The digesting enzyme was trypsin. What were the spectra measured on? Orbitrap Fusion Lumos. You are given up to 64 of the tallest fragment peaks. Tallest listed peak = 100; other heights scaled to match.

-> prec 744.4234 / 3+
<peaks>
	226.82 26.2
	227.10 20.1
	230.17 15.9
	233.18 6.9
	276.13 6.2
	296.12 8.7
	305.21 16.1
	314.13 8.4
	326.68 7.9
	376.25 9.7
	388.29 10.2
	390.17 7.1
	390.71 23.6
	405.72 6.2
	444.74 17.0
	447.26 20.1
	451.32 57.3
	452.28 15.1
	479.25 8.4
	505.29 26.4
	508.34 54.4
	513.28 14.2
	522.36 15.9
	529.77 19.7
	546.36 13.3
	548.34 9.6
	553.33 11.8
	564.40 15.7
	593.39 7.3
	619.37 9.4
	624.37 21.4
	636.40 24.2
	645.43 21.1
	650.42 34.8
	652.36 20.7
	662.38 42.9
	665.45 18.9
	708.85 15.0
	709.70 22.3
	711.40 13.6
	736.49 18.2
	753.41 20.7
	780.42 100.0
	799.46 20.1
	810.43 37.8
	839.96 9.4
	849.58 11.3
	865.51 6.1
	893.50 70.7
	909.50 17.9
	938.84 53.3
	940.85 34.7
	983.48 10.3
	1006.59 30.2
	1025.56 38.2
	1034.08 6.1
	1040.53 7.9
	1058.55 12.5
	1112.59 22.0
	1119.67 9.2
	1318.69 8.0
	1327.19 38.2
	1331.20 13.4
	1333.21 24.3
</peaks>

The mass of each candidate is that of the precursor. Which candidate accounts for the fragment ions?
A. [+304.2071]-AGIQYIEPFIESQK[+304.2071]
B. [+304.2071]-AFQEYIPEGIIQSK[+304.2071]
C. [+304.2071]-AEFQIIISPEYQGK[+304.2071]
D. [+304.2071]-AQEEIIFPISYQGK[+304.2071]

The peptide is [+304.2071]-AEFQIIISPEYQGK[+304.2071] (C).

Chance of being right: 99%
Fragment matches: {"296.12": "internal SPE-H2O", "305.21": "cleaved tag", "314.13": "internal SPE", "376.25": "b1+", "390.17": "internal PEY", "451.32": "y1+", "505.29": "b2+", "508.34": "y2+", "513.28": "y6++", "619.37": "y3-NH3+", "624.37": "a3+", "636.40": "y3+", "652.36": "b3+", "780.42": "b4+", "799.46": "y4+", "865.51": "a5+", "893.50": "b5+", "1006.59": "b6+", "1025.56": "y6+", "1112.59": "y7+", "1119.67": "b7+"}